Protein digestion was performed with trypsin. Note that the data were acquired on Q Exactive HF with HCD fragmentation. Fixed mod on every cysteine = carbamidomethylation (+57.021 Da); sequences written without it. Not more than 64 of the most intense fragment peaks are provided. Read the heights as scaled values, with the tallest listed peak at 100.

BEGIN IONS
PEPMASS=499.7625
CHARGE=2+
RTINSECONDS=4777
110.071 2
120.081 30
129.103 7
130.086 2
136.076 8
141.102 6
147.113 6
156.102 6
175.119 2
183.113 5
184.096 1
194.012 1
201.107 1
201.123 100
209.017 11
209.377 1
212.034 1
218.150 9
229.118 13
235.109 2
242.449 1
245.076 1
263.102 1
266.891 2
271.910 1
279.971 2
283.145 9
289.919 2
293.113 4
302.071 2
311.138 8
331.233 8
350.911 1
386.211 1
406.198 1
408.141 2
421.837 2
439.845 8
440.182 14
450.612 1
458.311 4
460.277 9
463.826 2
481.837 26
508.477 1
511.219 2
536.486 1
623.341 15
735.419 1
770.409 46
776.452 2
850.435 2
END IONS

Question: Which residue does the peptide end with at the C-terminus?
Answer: Residue: lysine (K).

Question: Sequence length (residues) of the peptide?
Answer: 8 amino acid residues.

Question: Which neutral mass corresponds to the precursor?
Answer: It comes to 997.510 Da, via (m/z − 1.00728) × 2.

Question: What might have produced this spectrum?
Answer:
1. DIFYEIAK - near certain

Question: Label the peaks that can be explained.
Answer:
201.123 → a2
770.409 → y6
120.081 → imm(F)
623.341 → y5
440.182 → internal FYE
229.118 → b2
283.145 → internal FY-CO
218.150 → y2
460.277 → y4
331.233 → y3
311.138 → internal FY
136.076 → imm(Y)
129.103 → y1-H2O
147.113 → y1
293.113 → internal YE
130.086 → y1-NH3
406.198 → internal YEI